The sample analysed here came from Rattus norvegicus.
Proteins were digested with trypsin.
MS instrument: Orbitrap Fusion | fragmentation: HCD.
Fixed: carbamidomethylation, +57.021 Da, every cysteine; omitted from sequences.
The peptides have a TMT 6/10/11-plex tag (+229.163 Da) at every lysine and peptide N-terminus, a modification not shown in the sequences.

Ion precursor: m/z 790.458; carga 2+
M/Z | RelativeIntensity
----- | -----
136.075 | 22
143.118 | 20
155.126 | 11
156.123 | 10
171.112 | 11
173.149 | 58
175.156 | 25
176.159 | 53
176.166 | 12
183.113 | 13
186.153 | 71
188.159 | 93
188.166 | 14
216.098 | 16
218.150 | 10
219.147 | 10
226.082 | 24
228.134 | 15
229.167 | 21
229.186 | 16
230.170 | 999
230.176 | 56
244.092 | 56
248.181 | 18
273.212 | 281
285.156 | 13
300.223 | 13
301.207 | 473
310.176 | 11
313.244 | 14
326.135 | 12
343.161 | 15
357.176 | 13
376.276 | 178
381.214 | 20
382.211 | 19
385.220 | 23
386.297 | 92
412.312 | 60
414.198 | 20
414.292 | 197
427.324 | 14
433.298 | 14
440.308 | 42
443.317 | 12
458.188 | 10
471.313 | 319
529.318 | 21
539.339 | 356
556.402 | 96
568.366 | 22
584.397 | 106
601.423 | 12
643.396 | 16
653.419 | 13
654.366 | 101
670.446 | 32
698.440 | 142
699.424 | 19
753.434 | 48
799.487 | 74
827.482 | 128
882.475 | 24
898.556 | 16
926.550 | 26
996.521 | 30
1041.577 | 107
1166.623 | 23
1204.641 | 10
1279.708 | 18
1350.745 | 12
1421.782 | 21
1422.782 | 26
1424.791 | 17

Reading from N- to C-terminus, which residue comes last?
K, lysine.

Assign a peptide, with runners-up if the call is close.
ALGLNEVDYK (confidence 0.99)

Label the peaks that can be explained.
136.075 (Imm-Y), 143.118 (internal-LG-CO), 171.112 (internal-LG), 216.098 (internal-NE-CO), 226.082 (internal-NE-H2O), 228.134 (internal-LN), 230.170 (whole tag), 244.092 (internal-NE), 273.212 (a1), 285.156 (internal-GLN), 301.207 (b1), 343.161 (internal-NEV), 357.176 (internal-LNE), 376.276 (y1), 386.297 (a2), 414.198 (internal-GLNE), 414.292 (b2), 443.317 (a3), 458.188 (internal-NEVD), 471.313 (b3), 539.339 (y2), 556.402 (a4), 584.397 (b4), 654.366 (y3), 670.446 (a5), 698.440 (b5), 753.434 (y4), 799.487 (a6), 827.482 (b6), 882.475 (y5), 898.556 (a7), 926.550 (b7), 996.521 (y6), 1041.577 (b8), 1166.623 (y8), 1204.641 (b9), 1279.708 (y9)

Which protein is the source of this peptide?
Unconventional myosin-VI (Myo6, A0A8I6ACM8), residues 741 to 750 (other genes whose proteins hold it: 1).

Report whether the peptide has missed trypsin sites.
The peptide contains none.

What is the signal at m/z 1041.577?
What appears at m/z 1041.577 is b8, namely the first 8 residues (ALGLNEVD), charge 1+.

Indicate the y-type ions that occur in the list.
y1, y2, y3, y4, y5, y6, y8 and y9.